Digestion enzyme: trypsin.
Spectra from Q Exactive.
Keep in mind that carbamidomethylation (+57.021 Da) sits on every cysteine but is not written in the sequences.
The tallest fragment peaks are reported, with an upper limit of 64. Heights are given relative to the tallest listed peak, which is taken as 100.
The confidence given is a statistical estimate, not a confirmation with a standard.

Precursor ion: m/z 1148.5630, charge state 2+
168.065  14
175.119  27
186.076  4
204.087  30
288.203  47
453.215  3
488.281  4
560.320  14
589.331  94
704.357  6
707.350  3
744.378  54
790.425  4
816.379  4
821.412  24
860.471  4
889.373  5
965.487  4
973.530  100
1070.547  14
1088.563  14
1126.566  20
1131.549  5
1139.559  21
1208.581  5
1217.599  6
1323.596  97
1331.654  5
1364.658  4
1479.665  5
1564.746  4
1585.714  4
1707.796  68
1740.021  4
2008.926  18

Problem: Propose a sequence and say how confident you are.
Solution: GFFTQIDRNEDGVIDTAEIR - very strong

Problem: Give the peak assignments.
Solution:
  175.119 y1 +R
  288.203 y2 +I
  488.281 y4 +AE
  589.331 y5 +T
  704.357 y6 +D
  973.530 y9 +GVI
  1088.563 y10 +D
  1217.599 y11 +E
  1331.654 y12 +N
  744.378 y13^2 +R
  453.215 b4
  965.487 b8
  1208.581 b10 +NE
  1323.596 b11 +D
  1707.796 b15
  2008.926 b18 +TAE
  1070.547 y10-H2O
  1139.559 prec-H2O^2